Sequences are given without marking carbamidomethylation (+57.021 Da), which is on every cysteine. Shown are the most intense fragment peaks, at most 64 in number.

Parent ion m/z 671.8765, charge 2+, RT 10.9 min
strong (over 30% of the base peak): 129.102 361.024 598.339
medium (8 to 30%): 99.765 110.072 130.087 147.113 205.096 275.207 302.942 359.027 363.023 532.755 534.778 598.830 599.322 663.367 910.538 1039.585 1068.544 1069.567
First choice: FGVEHKEQLKK [0.99]
Modifications: none
Elemental formula: C61H99N17O17
Error: -1.5 ppm
Matched intensity: 65%
Protein's organism: Frankia alni
Measured neutral mass: 1341.738 Da
Stretches of unproven order: H5-L9
Assigned peaks: 110.072 (Imm-H) | 129.102 (y1-H2O) | 130.087 (y1-NH3) | 147.113 (y1) | 205.096 (b2) | 275.207 (y2) | 534.778 (b9++) | 598.339 (y10++) | 598.830 (b10++) | 663.367 (p-NH3++) | 910.538 (y7) | 1039.585 (y8) | 1068.544 (b9)

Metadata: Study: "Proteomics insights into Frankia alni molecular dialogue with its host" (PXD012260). Sample origin: Frankia alni ACN14a. Conditions of this sample: strain: ACN14a. The peptides come from proteins digested with trypsin. The instrument was Q Exactive.